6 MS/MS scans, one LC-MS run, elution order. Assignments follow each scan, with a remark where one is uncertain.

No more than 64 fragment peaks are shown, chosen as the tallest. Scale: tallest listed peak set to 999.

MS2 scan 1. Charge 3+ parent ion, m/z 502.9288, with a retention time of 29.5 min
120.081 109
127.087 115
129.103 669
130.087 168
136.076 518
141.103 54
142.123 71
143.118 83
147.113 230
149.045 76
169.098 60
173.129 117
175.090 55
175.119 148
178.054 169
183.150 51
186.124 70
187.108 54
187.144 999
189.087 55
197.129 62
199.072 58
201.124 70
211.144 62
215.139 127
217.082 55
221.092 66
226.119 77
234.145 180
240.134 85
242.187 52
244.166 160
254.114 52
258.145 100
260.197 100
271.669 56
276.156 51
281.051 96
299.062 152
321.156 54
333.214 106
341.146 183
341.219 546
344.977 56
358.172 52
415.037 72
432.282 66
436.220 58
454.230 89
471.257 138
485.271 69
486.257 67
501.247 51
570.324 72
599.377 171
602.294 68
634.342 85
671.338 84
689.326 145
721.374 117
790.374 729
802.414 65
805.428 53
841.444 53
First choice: (cam)-DGKLVSESSDVVSK
How sure: 0.40
Not ruled out: DGK(cam)LVSESSDVVSK (0.30)
The fragments leave the site open.
Fragment matches for the leading candidate:
ion	m/z
y1-18	129.103
y1-17	130.087
y1	147.113
y2	234.145
y3	333.214
b3-17	341.146
b3	358.172
y4	432.282
b4-17	454.230
b4	471.257
b5	570.324
y6	634.342
y7	721.374

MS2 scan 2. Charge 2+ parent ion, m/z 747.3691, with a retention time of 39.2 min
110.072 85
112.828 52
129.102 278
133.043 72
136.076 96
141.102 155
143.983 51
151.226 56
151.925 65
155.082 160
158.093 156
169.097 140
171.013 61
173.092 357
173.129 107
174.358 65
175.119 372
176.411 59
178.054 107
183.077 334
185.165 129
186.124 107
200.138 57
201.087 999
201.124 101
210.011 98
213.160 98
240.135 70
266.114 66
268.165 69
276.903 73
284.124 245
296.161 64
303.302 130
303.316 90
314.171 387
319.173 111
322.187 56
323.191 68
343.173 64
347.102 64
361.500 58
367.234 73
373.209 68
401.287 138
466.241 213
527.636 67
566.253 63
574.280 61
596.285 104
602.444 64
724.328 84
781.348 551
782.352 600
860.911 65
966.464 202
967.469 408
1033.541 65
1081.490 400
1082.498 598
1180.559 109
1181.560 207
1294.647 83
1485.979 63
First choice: EALVDK(cam)GEEFSGR
How sure: 0.75
Fragment matches:
ion	m/z
y1-17	158.093
a2	173.092
y1	175.119
b2-18	183.077
LV-28 internal	185.165
b2	201.087
LV internal	213.160
b3-18	296.161
b3	314.171
y3	319.173
y4	466.241
y6	724.328
y7	781.348
y8	966.464
y9	1081.490
y10	1180.559

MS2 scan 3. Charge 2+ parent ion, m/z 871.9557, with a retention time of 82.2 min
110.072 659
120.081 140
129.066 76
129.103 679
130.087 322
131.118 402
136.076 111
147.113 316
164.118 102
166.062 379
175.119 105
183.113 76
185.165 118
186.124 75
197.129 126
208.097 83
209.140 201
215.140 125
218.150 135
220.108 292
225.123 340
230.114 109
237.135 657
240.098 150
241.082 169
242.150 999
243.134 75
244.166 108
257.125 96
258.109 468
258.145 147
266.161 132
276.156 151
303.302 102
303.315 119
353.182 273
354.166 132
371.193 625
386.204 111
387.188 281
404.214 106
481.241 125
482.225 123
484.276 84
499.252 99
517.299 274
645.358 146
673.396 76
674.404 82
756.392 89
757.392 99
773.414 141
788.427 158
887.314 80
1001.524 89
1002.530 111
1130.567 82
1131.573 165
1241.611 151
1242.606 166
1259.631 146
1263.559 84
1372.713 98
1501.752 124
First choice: IQELQ(deam)EEVQQLQEK
How sure: 0.60
Not ruled out: IQELQEEVQQLQEK picked at isotope +1 (0.30)
Deamidation and a 13C precursor both add about 1 Da.
Fragment matches for the leading candidate:
ion	m/z
y1-18	129.103
y1-17	130.087
y1	147.113
EL-28 internal	215.140
b2-17	225.123
QE-28 internal	230.114
QE-18 internal	240.098
b2	242.150
EL internal	243.134
QQ internal	257.125
QE internal	258.109
y2-18	258.145
y2	276.156
b3-18	353.182
b3-17	354.166
b3	371.193
y3-18	386.204
y3-17	387.188
y3	404.214
b4	484.276
QLQE internal	499.252
y4	517.299
y5	645.358
y6-17	756.392
y6	773.414
y8	1001.524
y8 M+1	1002.530
y9	1130.567
y10-18	1241.611
y10-18 M+1	1242.606
y12	1501.752

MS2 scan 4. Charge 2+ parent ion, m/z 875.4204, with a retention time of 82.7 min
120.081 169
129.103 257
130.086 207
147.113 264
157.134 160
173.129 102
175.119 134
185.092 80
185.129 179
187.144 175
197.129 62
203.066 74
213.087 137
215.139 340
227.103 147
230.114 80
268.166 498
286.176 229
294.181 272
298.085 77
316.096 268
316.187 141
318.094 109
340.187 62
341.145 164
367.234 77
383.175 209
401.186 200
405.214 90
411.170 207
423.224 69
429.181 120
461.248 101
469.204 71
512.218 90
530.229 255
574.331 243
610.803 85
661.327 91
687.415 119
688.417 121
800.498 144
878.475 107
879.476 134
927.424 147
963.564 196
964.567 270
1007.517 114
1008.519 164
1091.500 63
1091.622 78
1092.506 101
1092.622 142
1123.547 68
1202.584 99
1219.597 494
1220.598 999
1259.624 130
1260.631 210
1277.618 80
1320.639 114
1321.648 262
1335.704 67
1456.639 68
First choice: SDDPDQ(deam)QYLILNTAR
How sure: 0.65
Not ruled out: SDDPDQQ(deam)YLILNTAR (0.25)
The fragments leave the site open.
Fragment matches for the leading candidate:
ion	m/z
y1	175.119
b2	203.066
b3	318.094
y4	461.248
y5	574.331
y6	687.415
y7	800.498
y8	963.564
y9	1091.622

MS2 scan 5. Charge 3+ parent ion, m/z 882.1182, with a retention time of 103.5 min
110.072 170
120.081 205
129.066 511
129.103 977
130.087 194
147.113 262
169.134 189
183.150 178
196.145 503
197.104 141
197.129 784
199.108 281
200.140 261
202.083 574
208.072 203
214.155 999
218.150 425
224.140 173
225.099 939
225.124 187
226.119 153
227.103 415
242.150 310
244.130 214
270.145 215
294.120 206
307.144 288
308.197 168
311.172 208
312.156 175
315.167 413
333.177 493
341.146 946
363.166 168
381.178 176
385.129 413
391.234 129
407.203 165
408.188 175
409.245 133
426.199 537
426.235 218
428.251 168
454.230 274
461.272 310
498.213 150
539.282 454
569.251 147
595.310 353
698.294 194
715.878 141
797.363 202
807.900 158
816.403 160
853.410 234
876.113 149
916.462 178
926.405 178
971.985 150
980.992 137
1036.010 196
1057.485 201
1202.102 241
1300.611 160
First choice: QISNLQQSISDAEQRGENALKDAK picked at isotope +1
How sure: 0.45
Not ruled out: QISN(deam)LQQSISDAEQRGENALKDAK (0.20); QISNLQQ(deam)SISDAEQRGENALKDAK (0.20)
Fragment matches for the leading candidate:
ion	m/z
y1-18	129.103
y1-17	130.087
y1	147.113
y2-18	200.140
a2	214.155
y2	218.150
b2-18	224.140
b2-17	225.124
b2	242.150
b3-18	311.172
b3-17	312.156
y3-18	315.167
y3	333.177
b4-17	426.199
ISNL internal	428.251
y4	461.272
b5-17	539.282
y15^2	816.403
parent-17^3	876.113
y17^2	916.462
y18-17^2	971.985
y19-17^2	1036.010

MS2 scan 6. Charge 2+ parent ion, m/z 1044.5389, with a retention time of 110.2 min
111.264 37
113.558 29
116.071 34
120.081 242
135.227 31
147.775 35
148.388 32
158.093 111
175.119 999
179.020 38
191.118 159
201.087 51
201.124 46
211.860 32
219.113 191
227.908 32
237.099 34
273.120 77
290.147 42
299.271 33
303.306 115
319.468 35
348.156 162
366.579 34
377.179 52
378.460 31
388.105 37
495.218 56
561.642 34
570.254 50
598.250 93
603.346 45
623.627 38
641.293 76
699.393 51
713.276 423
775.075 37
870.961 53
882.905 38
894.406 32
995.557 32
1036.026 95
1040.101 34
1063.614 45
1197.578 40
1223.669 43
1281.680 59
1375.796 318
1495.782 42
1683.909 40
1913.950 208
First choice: FAEVEDVVNSILFLLSDR with a sodium ion in place of a proton (+21.982 Da) (unlocalised)
How sure: 0.90
Fragment matches:
ion	m/z
Imm-F	120.081
y1-17	158.093
y1	175.119
a2	191.118
AE internal	201.087
SI internal	201.124
b2	219.113
y2-17	273.120
y2	290.147
b3	348.156
y3	377.179
a5	570.254
b5	598.250
y5	603.346
b6	713.276
y15^2	870.961
parent-17^2	1036.026
y9	1063.614
y12	1375.796
b17	1913.950

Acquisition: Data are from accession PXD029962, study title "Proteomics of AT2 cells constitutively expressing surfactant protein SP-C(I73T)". Species of origin: Mus musculus. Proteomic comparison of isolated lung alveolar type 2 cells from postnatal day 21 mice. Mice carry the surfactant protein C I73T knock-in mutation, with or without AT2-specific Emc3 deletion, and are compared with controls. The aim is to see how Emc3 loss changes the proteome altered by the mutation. Experimental condition: strain: C57BL/6J; material: isolated lung alveolar type 2 cells; genotype: Sftpc I73T knock-in (I73T/CreERT). Proteolytic enzyme: trypsin. Instrument: Q Exactive HF (fragmentation by HCD).